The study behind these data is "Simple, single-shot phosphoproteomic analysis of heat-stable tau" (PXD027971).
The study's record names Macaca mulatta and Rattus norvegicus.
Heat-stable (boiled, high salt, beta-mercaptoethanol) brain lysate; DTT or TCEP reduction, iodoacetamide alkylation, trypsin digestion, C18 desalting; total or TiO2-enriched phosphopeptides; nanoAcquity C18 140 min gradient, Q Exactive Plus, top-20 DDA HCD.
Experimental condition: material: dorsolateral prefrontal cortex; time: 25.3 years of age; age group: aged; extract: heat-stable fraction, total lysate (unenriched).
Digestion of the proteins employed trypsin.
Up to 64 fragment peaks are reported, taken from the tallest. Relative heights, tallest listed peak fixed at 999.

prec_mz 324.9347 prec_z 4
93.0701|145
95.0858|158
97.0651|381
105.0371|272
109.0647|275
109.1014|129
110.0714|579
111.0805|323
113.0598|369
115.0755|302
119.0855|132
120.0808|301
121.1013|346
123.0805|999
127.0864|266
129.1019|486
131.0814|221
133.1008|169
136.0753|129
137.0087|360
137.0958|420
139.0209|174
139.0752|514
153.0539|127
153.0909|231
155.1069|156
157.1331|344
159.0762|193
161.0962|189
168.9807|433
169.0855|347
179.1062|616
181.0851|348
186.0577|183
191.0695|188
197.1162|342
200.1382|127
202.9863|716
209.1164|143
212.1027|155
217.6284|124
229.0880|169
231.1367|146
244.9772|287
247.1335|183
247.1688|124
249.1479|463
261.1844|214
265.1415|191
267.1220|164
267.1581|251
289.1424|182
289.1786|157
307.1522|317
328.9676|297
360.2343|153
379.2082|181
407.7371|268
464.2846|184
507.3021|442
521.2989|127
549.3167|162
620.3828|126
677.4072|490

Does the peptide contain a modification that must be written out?
Negative.

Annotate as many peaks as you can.
360.2343 y3+ +GRK, 507.3021 y4+ +F, 620.3828 y5+ +L, 677.4072 y6+ +G, 407.7371 y7++ +H, 521.2989 y9++ +NL, 159.0762 b2+ +TG, 129.1019 y1-H2O+, 131.0814 a2+, 110.0714 Imm-H, 120.0808 Imm-F

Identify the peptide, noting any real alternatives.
{"TGPNLHGLFGRK": "99%"}

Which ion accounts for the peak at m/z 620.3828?
Identity of m/z 620.3828: y5+ - the last 5 residues (LFGRK), charge 1+.

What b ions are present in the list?
b2.

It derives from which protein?
Cytochrome c (CYCS, P00002, Macaca mulatta), residues 29 to 40; the same sequence is also encoded elsewhere (other genes: 6).

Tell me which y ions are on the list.
y3, y4, y5, y6, y7 and y9.